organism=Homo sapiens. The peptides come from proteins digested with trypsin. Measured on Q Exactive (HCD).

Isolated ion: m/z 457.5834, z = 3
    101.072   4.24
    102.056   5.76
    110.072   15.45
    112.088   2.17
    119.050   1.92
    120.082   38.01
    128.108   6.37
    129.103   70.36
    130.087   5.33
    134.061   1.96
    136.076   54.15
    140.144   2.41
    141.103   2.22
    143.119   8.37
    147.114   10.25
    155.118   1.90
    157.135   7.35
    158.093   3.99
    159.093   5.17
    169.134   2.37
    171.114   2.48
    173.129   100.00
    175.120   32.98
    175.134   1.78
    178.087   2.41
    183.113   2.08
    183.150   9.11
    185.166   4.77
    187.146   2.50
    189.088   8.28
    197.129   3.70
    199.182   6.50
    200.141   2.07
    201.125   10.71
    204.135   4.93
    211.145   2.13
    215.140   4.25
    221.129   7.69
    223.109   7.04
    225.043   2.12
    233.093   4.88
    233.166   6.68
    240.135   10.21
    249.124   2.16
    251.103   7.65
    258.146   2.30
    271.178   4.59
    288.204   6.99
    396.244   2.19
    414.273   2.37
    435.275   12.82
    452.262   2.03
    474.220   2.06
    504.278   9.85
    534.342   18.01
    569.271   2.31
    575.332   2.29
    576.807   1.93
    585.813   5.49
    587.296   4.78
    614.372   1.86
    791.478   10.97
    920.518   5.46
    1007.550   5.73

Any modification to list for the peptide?
No modifications to list.

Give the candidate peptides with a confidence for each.
* SLYSEKEVFIR: 0.99

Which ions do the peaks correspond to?
175.12 y1, 288.20 y2, 435.28 y3, 534.34 y4, 791.48 y6, 396.24 y6^2+, 920.52 y7, 1007.55 y8, 504.28 y8^2+, 585.81 y9^2+, 201.13 b2, 158.09 y1-17, 271.18 y2-17, 576.81 y9-18^2+, 183.11 b2-18, 173.13 a2, 223.11 internal YS-28, 233.09 internal YS-18, 240.14 internal EK-18, 251.10 internal YS, 258.15 internal EK, 474.22 internal SEKE, 102.06 immonium E, 112.09 immonium R-17, 120.08 immonium F, 136.08 immonium Y

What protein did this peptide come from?
Heat shock protein 75 kDa, mitochondrial (TRAP1, Q12931), residues 104 to 114.

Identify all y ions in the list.
y1, y2, y3, y4, y6, y7, y8 and y9.

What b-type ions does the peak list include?
b2.